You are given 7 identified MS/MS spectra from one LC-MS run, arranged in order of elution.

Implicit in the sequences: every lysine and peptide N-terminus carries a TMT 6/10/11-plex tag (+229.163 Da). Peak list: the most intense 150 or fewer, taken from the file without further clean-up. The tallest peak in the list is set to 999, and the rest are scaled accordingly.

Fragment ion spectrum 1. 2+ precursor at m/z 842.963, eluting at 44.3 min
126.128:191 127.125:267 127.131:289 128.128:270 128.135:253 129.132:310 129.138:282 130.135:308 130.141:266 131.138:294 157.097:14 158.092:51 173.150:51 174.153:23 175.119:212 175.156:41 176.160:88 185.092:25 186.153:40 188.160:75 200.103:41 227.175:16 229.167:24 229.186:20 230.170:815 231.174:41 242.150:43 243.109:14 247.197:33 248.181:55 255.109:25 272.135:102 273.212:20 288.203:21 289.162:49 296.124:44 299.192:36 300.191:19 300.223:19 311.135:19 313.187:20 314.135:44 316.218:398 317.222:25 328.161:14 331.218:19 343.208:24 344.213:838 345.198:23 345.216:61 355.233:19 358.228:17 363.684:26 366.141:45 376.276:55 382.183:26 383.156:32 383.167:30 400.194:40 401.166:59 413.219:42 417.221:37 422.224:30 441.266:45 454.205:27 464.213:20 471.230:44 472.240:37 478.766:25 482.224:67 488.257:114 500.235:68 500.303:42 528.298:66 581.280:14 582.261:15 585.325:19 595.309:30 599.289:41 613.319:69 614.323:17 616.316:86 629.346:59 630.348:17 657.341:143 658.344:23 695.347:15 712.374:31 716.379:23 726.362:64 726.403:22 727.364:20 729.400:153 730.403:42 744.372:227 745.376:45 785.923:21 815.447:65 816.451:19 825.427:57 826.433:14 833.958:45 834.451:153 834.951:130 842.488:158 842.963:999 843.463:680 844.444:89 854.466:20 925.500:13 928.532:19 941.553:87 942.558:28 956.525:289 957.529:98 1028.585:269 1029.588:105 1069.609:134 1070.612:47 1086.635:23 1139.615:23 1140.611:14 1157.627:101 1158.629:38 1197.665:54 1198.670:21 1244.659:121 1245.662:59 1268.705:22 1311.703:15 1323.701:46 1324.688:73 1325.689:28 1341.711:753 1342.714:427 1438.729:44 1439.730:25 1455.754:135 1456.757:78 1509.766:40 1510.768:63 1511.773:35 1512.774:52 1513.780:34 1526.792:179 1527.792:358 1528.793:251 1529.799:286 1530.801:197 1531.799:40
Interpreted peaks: y(1) +R (175.119), y(2) +N (289.162), y(3) +Q (417.221), y(4) +A (488.257), y(5) +Q (616.316), y(6) +L (729.400), y(8) +VI (941.553), y(9) +S (1028.585), y(10) +E (1157.627), y(11) +S (1244.659), y(12) +P (1341.711), b(1) +N (344.213), b(2) +P (441.266), b(3) +S (528.298), b(4) +E (657.341), b(5) +S (744.372), b(7) +VI (956.525), b(8) +L (1069.609), b(9) +Q (1197.665), b(10) +A (1268.705), y(1)-NH3 (158.092), y(2)-NH3 (272.135), y(3)-NH3 (400.194), y(4)-NH3 (471.230), y(5)-NH3 (599.289), y(6)-NH3 (712.374), y(10)-H2O (1139.615), y(12)-H2O (1323.701), y(12)-NH3 (1324.688), b(5)-H2O (726.362), b(6)-H2O (825.427), a(1) (316.218), a(3) (500.303), a(4) (629.346), a(5) (716.379), a(7) (928.532), precursor-H2O(2+) (833.958), precursor-NH3(2+) (834.451), precursor(2+) (842.963), internal PS-CO (157.097), internal PS (185.092), internal QA (200.103), internal IL (227.175), internal LQ (242.150), internal QN (243.109), internal PSE-H2O (296.124), internal SVI (300.191), internal LQA (313.187), internal PSE (314.135), internal QAQ (328.161), internal ILQ (355.233), internal PSES (401.166), internal PSESV (500.235), internal PSESVI (613.319), tag ion (230.170), reporter (126.128), reporter (127.125), reporter (127.131), reporter (128.128), reporter (128.135), reporter (129.132), reporter (129.138), reporter (130.135), reporter (130.141), reporter (131.138), tag ion M+1 (231.174), a(1) M+1 (317.222), b(1) M+1 (345.216), internal PSESVI M+1 (614.323), a(4) M+1 (630.348), b(4) M+1 (658.344), b(5)-H2O M+1 (727.364), y(6) M+1 (730.403), b(5) M+1 (745.376), b(6)-H2O M+1 (826.433), precursor-NH3(2+) M+1 (834.951), precursor(2+) M+1 (843.463), y(8) M+1 (942.558), b(7) M+1 (957.529), y(9) M+1 (1029.588), b(8) M+1 (1070.612), y(10)-H2O M+1 (1140.611), y(10) M+1 (1158.629), b(9) M+1 (1198.670), y(11) M+1 (1245.662), y(12)-NH3 M+1 (1325.689), y(12) M+1 (1342.714)
Best candidate: NPSESVILQAQNR (99%)
Chemical formula: C68[13C]4H122N21[15N]O24
Species: Drosophila melanogaster
Order not shown by the fragments: V6-I7

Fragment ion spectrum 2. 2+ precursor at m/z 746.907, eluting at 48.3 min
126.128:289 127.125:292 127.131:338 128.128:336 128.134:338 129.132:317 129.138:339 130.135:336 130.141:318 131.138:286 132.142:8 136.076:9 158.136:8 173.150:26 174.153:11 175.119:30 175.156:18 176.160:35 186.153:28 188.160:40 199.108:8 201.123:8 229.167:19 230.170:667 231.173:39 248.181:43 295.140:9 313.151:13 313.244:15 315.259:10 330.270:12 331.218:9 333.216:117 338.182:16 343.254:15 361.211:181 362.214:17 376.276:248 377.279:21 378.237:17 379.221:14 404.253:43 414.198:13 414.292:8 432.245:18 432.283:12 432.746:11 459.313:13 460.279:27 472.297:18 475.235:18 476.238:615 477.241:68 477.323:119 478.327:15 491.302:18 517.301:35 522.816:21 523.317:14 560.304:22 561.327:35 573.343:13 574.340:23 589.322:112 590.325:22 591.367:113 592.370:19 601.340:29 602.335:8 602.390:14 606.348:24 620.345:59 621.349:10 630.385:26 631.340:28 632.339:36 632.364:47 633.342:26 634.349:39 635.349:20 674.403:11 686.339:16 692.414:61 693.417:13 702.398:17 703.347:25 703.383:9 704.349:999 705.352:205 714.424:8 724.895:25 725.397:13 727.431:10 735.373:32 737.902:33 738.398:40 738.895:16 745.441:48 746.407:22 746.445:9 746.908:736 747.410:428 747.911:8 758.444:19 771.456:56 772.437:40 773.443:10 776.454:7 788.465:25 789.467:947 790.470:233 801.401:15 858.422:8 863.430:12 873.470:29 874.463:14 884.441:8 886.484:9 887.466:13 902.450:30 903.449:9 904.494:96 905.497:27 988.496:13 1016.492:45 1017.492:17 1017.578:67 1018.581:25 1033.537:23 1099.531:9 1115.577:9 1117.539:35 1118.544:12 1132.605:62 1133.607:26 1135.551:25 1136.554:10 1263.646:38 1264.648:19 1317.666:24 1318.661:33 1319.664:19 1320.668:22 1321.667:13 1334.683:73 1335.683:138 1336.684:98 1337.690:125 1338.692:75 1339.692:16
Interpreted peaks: y(1) +K (376.276), y(2) +T (477.323), y(3) +N (591.367), y(4) +T (692.414), y(5) +P (789.467), y(6) +D (904.494), y(7) +I (1017.578), y(8) +D (1132.605), b(1) +M (361.211), b(2) +D (476.238), b(3) +I (589.322), b(4) +D (704.349), b(5) +P (801.401), b(6) +T (902.450), b(7) +N (1016.492), b(8) +T (1117.539), y(2)-H2O (459.313), y(3)-NH3 (574.340), y(4)-H2O (674.403), y(5)-H2O (771.456), y(5)-NH3 (772.437), y(6)-H2O (886.484), y(6)-NH3 (887.466), y(8)-NH3 (1115.577), b(4)-H2O (686.339), b(6)-H2O (884.441), b(8)-H2O (1099.531), a(1) (333.216), a(3) (561.327), a(7) (988.496), precursor-H2O(2+) (737.902), precursor-NH3(2+) (738.398), precursor(2+) (746.908), internal PT (199.108), internal PTN-H2O (295.140), internal PTN (313.151), internal PTNT (414.198), tag ion (230.170), reporter (126.128), reporter (127.125), reporter (127.131), reporter (128.128), reporter (128.134), reporter (129.132), reporter (129.138), reporter (130.135), reporter (130.141), reporter (131.138), reporter M+1 (132.142), tag ion M+1 (231.173), b(1) M+1 (362.214), y(1) M+1 (377.279), b(2) M+1 (477.241), y(2) M+1 (478.327), b(3) M+1 (590.325), y(3) M+1 (592.370), y(4) M+1 (693.417), b(4) M+1 (705.352), precursor-NH3(2+) M+1 (738.895), precursor(2+) M+1 (747.410), precursor(2+) M+2 (747.911), y(5)-NH3 M+1 (773.443), y(5) M+1 (790.470), b(6) M+1 (903.449), y(6) M+1 (905.497), b(7) M+1 (1017.492), y(7) M+1 (1018.581), b(8) M+1 (1118.544), y(8) M+1 (1133.607)
Best candidate: MDIDPTNTK (99%)
Chemical formula: C58[13C]8H111N13[15N]2O21S
Species: Drosophila melanogaster
Order not shown by the fragments: none
Another precursor seems to contribute: MVGLQDEDK, charge 2, m/z 746.91; its peaks: b(2) (460.279), y(2) (491.302), b(3) (517.301), y(3) (620.345), b(4) (630.385), y(4) (735.373), b(5) (758.444), y(5) (863.430), b(6) (873.470), y(7) (1033.537)

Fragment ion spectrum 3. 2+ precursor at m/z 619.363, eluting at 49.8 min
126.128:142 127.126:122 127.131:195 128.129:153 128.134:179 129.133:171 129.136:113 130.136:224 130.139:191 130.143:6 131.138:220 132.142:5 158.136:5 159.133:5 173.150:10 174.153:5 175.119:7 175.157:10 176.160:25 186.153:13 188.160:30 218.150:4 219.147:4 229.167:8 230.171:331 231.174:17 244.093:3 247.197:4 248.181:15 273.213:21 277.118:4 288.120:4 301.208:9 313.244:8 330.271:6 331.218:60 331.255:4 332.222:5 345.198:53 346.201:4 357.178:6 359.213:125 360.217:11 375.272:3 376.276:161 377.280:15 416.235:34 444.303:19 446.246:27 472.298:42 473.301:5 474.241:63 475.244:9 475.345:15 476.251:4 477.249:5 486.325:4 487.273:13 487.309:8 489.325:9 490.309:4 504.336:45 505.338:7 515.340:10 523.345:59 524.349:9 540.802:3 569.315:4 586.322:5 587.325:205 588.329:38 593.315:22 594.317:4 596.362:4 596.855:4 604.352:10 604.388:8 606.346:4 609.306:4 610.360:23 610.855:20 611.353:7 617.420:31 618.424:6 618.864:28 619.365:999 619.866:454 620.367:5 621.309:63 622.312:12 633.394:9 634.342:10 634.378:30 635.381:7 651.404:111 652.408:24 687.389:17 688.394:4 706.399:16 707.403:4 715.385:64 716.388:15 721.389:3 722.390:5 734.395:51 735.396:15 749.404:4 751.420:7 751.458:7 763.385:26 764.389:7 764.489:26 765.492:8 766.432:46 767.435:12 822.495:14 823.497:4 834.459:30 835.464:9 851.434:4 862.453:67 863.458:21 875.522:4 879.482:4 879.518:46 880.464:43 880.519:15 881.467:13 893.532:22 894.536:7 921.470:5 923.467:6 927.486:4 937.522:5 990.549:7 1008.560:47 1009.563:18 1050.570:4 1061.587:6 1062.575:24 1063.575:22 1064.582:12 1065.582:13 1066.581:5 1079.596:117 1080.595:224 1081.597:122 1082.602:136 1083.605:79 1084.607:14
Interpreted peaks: y(1) +K (376.276), y(2) +V (475.345), y(3) +E (604.388), y(4) +F (751.458), y(5) +A (822.495), y(6) +D (937.522), b(1) +A (301.208), b(2) +D (416.235), b(3) +A (487.273), b(4) +F (634.342), b(5) +E (763.385), b(6) +V (862.453), a(1) (273.213), a(4) (606.346), a(6) (834.459), precursor-H2O(2+) (610.360), precursor(2+) (619.365), tag ion (230.171), reporter (126.128), reporter (127.126), reporter (127.131), reporter (128.129), reporter (128.134), reporter (129.133), reporter (129.136), reporter (130.136), reporter (130.139), reporter (130.143), reporter (131.138), reporter M+1 (132.142), tag ion M+1 (231.174), y(1) M+1 (377.280), precursor(2+) M+1 (619.866), precursor(2+) M+2 (620.367), b(5) M+1 (764.389), y(5) M+1 (823.497), a(6) M+1 (835.464), b(6) M+1 (863.458)
Best candidate: ADAFEVK (90%)
Chemical formula: C51[13C]8H94N10[15N]2O16
Species: Drosophila melanogaster
Order not shown by the fragments: none

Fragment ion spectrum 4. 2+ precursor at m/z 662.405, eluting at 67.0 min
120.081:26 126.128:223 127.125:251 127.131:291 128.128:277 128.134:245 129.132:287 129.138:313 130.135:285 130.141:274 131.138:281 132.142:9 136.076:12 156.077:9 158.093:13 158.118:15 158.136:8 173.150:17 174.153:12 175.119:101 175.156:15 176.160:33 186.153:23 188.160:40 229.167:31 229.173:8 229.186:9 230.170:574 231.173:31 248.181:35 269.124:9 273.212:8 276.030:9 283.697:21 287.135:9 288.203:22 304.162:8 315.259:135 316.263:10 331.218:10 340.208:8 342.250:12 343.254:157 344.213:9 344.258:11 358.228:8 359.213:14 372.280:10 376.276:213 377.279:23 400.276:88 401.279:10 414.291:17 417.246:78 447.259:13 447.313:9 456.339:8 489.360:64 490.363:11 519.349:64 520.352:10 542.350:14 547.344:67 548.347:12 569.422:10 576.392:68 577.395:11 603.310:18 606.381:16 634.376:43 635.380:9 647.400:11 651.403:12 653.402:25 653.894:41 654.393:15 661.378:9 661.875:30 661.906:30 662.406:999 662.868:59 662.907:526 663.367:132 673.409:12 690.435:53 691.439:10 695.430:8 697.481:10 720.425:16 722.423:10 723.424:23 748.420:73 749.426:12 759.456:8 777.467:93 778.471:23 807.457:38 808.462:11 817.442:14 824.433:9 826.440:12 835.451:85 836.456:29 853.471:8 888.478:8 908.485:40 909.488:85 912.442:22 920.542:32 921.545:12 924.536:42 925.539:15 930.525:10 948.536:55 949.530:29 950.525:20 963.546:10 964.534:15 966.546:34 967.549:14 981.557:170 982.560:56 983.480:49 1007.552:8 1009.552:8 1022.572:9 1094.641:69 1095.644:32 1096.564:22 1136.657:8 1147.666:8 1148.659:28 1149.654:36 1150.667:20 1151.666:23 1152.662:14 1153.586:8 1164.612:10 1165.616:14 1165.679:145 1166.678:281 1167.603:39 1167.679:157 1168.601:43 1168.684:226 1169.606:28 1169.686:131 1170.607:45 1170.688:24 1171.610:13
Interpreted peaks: y(1) +K (376.276), y(2) +L (489.360), y(3) +S (576.392), y(4) +N (690.435), y(5) +S (777.467), y(6) +F (924.536), y(7) +G (981.557), b(1) +L (343.254), b(2) +G (400.276), b(3) +F (547.344), b(4) +S (634.376), b(5) +N (748.420), b(6) +S (835.451), b(7) +L (948.536), y(4)-NH3 (673.409), y(5)-H2O (759.456), y(7)-H2O (963.546), y(7)-NH3 (964.534), b(6)-H2O (817.442), b(7)-H2O (930.525), a(1) (315.259), a(2) (372.280), a(3) (519.349), a(4) (606.381), a(5) (720.425), a(6) (807.457), a(7) (920.542), precursor-H2O(2+) (653.402), precursor-NH3(2+) (653.894), precursor(2+) (662.406), Imm-F (120.081), tag ion (230.170), reporter (126.128), reporter (127.125), reporter (127.131), reporter (128.128), reporter (128.134), reporter (129.132), reporter (129.138), reporter (130.135), reporter (130.141), reporter (131.138), reporter M+1 (132.142), tag ion M+1 (231.173), a(1) M+1 (316.263), b(1) M+1 (344.258), y(1) M+1 (377.279), b(2) M+1 (401.279), y(2) M+1 (490.363), a(3) M+1 (520.352), b(3) M+1 (548.347), y(3) M+1 (577.395), b(4) M+1 (635.380), precursor-NH3(2+) M+1 (654.393), precursor(2+) M+1 (662.907), y(4) M+1 (691.439), b(5) M+1 (749.426), y(5) M+1 (778.471), a(6) M+1 (808.462), b(6) M+1 (836.456), a(7) M+1 (921.545), y(6) M+1 (925.539), y(7) M+1 (982.560)
Best candidate: LGFSNSLK (99%)
Chemical formula: C55[13C]8H104N12[15N]2O16
Species: Drosophila melanogaster
Order not shown by the fragments: none

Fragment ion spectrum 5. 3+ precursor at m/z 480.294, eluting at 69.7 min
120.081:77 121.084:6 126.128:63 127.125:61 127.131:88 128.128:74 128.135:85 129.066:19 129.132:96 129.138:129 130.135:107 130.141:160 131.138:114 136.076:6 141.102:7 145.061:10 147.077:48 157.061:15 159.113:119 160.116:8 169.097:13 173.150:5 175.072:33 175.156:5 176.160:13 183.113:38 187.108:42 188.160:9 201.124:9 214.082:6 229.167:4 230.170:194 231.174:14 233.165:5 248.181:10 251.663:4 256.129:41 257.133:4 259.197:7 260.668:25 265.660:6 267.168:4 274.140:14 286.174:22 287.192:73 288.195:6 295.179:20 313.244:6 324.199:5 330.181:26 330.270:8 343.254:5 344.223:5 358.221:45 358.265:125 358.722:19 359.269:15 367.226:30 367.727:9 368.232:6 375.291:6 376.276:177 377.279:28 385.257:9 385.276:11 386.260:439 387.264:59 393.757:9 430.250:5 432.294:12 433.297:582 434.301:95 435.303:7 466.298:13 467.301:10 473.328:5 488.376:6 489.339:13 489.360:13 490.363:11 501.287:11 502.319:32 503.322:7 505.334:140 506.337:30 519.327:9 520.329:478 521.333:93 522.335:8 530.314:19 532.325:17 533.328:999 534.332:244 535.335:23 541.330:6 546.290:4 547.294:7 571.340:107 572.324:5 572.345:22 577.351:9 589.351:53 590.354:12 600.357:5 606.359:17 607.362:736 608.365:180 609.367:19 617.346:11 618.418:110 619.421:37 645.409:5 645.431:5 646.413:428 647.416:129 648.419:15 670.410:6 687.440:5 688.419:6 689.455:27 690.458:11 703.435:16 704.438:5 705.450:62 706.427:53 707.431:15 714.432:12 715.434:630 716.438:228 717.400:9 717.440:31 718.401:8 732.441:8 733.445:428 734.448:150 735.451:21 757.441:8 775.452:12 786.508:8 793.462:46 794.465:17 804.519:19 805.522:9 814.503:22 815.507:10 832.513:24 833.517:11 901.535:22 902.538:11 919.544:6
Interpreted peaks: y(1) +K (376.276), y(2) +G (433.297), y(3) +S (520.329), y(3)(2+) (260.668), y(4) +S (607.362), y(5) +V (706.427), y(6) +S (793.462), b(1) +G (287.192), b(2) +V (386.260), b(3) +F (533.328), b(4) +I (646.413), b(5) +S (733.445), b(6) +V (832.513), b(7) +S (919.544), y(3)-H2O (502.319), y(3)-H2O(2+) (251.663), y(4)-H2O (589.351), y(4)-H2O(2+) (295.179), y(5)-H2O (688.419), y(6)-H2O (775.452), b(5)-H2O (715.434), b(6)-H2O (814.503), b(7)-H2O (901.535), a(1) (259.197), a(2) (358.265), a(3) (505.334), a(4) (618.418), a(5) (705.450), a(6) (804.519), internal SG (145.061), internal SS-CO (147.077), internal SS-H2O (157.061), internal SV-CO (159.113), internal SV-H2O (169.097), internal SS (175.072), internal IS-H2O (183.113), internal SV (187.108), internal IS (201.124), internal SVS-H2O (256.129), internal SVS (274.140), Imm-F (120.081), tag ion (230.170), reporter (126.128), reporter (127.125), reporter (127.131), reporter (128.128), reporter (128.135), reporter (129.132), reporter (129.138), reporter (130.135), reporter (130.141), reporter (131.138), Imm-F M+1 (121.084), internal SV-CO M+1 (160.116), tag ion M+1 (231.174), internal SVS-H2O M+1 (257.133), b(1) M+1 (288.195), a(2) M+1 (359.269), y(1) M+1 (377.279), b(2) M+1 (387.264), y(2) M+1 (434.301), y(2) M+2 (435.303), y(3)-H2O M+1 (503.322), a(3) M+1 (506.337), y(3) M+1 (521.333), y(3) M+2 (522.335), b(3) M+1 (534.332), b(3) M+2 (535.335), y(4)-H2O M+1 (590.354), y(4) M+1 (608.365), y(4) M+2 (609.367), a(4) M+1 (619.421), b(4) M+1 (647.416), b(4) M+2 (648.419), y(5) M+1 (707.431), b(5)-H2O M+1 (716.438), b(5)-H2O M+2 (717.440), b(5) M+1 (734.448), b(5) M+2 (735.451), y(6) M+1 (794.465), a(6) M+1 (805.522), b(6)-H2O M+1 (815.507), b(6) M+1 (833.517), b(7)-H2O M+1 (902.538)
Best candidate: GVFISVSSGK (99%)
Chemical formula: C60[13C]8H113N13[15N]2O18
Species: Drosophila melanogaster
Order not shown by the fragments: none

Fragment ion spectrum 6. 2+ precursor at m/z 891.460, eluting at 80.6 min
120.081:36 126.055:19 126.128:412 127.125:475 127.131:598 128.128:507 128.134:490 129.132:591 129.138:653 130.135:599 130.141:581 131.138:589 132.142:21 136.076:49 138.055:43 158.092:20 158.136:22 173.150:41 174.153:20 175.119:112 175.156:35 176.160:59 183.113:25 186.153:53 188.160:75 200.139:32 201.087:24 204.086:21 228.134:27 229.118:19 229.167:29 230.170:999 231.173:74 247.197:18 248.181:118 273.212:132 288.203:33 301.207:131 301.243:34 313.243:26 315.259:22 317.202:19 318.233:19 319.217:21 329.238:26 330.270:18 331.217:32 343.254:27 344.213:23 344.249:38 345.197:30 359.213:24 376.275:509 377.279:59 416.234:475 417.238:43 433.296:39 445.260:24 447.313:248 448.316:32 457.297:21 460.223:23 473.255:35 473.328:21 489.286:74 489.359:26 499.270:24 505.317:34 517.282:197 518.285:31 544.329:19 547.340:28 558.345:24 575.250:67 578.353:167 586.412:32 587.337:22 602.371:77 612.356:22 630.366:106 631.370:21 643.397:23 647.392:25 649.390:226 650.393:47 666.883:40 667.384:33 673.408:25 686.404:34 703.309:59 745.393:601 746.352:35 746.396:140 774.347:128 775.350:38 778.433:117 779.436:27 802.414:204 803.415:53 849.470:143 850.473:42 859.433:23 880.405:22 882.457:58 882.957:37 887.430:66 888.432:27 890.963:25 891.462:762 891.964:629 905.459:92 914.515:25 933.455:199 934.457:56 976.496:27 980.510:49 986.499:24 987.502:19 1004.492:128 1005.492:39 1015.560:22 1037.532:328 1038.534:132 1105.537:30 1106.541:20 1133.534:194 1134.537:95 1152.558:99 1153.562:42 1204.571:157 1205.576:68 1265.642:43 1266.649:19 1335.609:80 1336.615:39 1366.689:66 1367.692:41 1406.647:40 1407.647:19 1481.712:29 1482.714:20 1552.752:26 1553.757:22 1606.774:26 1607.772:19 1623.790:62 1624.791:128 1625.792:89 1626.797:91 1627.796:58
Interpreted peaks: y(1) +K (376.275), y(2) +A (447.313), y(3) +M (578.353), y(4) +A (649.390), y(5) +E (778.433), y(6) +A (849.470), y(7) +M (980.510), y(8) +G (1037.532), y(9) +D (1152.558), y(10) +L (1265.642), y(11) +T (1366.689), y(12) +D (1481.712), b(1) +A (301.207), b(2) +D (416.234), b(3) +T (517.282), b(4) +L (630.366), b(5) +D (745.393), b(6) +G (802.414), b(7) +M (933.455), b(8) +A (1004.492), b(9) +E (1133.534), b(10) +A (1204.571), b(11) +M (1335.609), b(12) +A (1406.647), b(3)-H2O (499.270), b(4)-H2O (612.356), a(1) (273.212), a(3) (489.286), a(4) (602.371), a(7) (905.459), a(8) (976.496), a(9) (1105.537), precursor-H2O(2+) (882.457), precursor(2+) (891.462), internal AE (201.087), internal LD (229.118), tag ion (230.170), reporter (126.128), reporter (127.125), reporter (127.131), reporter (128.128), reporter (128.134), reporter (129.132), reporter (129.138), reporter (130.135), reporter (130.141), reporter (131.138), reporter M+1 (132.142), tag ion M+1 (231.173), y(1) M+1 (377.279), b(2) M+1 (417.238), y(2) M+1 (448.316), b(3) M+1 (518.285), b(4) M+1 (631.370), y(4) M+1 (650.393), b(5) M+1 (746.396), y(5) M+1 (779.436), b(6) M+1 (803.415), y(6) M+1 (850.473), precursor-H2O(2+) M+1 (882.957), precursor(2+) M+1 (891.964), b(7) M+1 (934.457), b(8) M+1 (1005.492), y(8) M+1 (1038.534), a(9) M+1 (1106.541), b(9) M+1 (1134.537), y(9) M+1 (1153.562), b(10) M+1 (1205.576), y(10) M+1 (1266.649), b(11) M+1 (1336.615), y(11) M+1 (1367.692), b(12) M+1 (1407.647), y(12) M+1 (1482.714)
Best candidate: ADTLDGMAEAMAK (99%)
Chemical formula: C69[13C]8H130N16[15N]2O25S2
Species: Drosophila melanogaster
Order not shown by the fragments: none

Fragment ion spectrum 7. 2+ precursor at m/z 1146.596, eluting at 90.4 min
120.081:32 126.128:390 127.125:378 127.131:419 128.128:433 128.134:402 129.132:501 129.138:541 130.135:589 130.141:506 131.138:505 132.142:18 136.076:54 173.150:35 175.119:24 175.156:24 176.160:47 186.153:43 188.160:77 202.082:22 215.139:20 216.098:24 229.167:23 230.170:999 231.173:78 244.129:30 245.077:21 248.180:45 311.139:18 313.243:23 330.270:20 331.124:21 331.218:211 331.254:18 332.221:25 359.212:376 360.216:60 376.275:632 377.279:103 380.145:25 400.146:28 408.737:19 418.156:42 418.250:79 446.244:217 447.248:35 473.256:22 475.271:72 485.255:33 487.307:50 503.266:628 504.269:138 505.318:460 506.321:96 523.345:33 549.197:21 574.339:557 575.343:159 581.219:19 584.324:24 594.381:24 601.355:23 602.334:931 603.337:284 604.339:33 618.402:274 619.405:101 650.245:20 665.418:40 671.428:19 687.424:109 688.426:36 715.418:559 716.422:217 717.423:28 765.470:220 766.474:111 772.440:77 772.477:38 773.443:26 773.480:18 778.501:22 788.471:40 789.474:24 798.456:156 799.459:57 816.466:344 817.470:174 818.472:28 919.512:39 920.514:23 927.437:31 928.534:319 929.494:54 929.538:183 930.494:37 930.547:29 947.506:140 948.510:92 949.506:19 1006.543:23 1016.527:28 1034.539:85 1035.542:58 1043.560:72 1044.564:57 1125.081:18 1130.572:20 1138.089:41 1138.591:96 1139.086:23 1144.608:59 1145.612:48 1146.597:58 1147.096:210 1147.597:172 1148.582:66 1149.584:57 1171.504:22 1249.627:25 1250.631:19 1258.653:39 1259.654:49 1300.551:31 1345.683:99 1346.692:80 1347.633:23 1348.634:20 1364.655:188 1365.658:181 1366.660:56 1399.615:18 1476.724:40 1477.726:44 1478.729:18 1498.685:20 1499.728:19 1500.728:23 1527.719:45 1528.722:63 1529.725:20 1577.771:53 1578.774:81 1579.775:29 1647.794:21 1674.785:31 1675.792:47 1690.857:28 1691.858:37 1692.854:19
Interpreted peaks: y(1) +K (376.275), y(2) +E (505.318), y(3) +I (618.402), y(4) +F (765.470), y(5) +Y (928.534), y(6) +D (1043.560), y(7) +T (1144.608), y(8) +N (1258.653), y(9) +S (1345.683), y(10) +M (1476.724), y(11) +T (1577.771), y(12) +I (1690.857), b(1) +E (359.212), b(2) +S (446.244), b(3) +G (503.266), b(4) +V (602.334), b(5) +I (715.418), b(6) +T (816.466), b(7) +M (947.506), b(8) +S (1034.539), b(9) +N (1148.582), b(10) +T (1249.627), b(11) +D (1364.655), b(12) +Y (1527.719), b(13) +F (1674.785), y(2)-H2O (487.307), b(3)-H2O (485.255), b(4)-H2O (584.324), b(6)-H2O (798.456), b(7)-H2O (929.494), b(8)-H2O (1016.527), b(9)-H2O (1130.572), b(11)-NH3 (1347.633), a(1) (331.218), a(2) (418.250), a(3) (475.271), a(4) (574.339), a(5) (687.424), a(6) (788.471), a(7) (919.512), a(8) (1006.543), a(12) (1499.728), precursor-NH3(2+) (1138.089), precursor(2+) (1146.597), internal SN (202.082), internal IT (215.139), internal NT (216.098), internal SGV (244.129), internal YF (311.139), internal NTD (331.124), internal TDY (380.145), internal SNTD (418.156), Imm-F (120.081), Imm-Y (136.076), tag ion (230.170), reporter (126.128), reporter (127.125), reporter (127.131), reporter (128.128), reporter (128.134), reporter (129.132), reporter (129.138), reporter (130.135), reporter (130.141), reporter (131.138), reporter M+1 (132.142), tag ion M+1 (231.173), a(1) M+1 (332.221), b(1) M+1 (360.216), y(1) M+1 (377.279), b(2) M+1 (447.248), b(3) M+1 (504.269), y(2) M+1 (506.321), a(4) M+1 (575.343), b(4) M+1 (603.337), b(4) M+2 (604.339), y(3) M+1 (619.405), a(5) M+1 (688.426), b(5) M+1 (716.422), b(5) M+2 (717.423), y(4) M+1 (766.474), a(6) M+1 (789.474), b(6)-H2O M+1 (799.459), b(6) M+1 (817.470), b(6) M+2 (818.472), a(7) M+1 (920.514), y(5) M+1 (929.538), b(7)-H2O M+1 (930.494), y(5) M+2 (930.547), b(7) M+1 (948.510), b(7) M+2 (949.506), b(8) M+1 (1035.542), y(6) M+1 (1044.564), precursor-NH3(2+) M+1 (1138.591), precursor-NH3(2+) M+2 (1139.086), y(7) M+1 (1145.612), b(9) M+1 (1149.584), b(10) M+1 (1250.631), y(8) M+1 (1259.654), y(9) M+1 (1346.692), b(11)-NH3 M+1 (1348.634), b(11) M+1 (1365.658), b(11) M+2 (1366.660), y(10) M+1 (1477.726), y(10) M+2 (1478.729), a(12) M+1 (1500.728), b(12) M+1 (1528.722), b(12) M+2 (1529.725), y(11) M+1 (1578.774), y(11) M+2 (1579.775), b(13) M+1 (1675.792), y(12) M+1 (1691.858), y(12) M+2 (1692.854)
Best candidate: ESGVITMSNTDYFIEK (99%)
Chemical formula: C96[13C]8H164N20[15N]2O33S
Species: Drosophila melanogaster
Order not shown by the fragments: none

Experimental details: The sample material stems from Drosophila melanogaster. Sample details: run type: fraction series; strain: w1118; material: thorax (skeletal muscle), male; mixed conditions: age 1 week and 8 weeks; fraction: 14. For digestion, trypsin was used. Fragmentation: HCD; instrument: Orbitrap Fusion.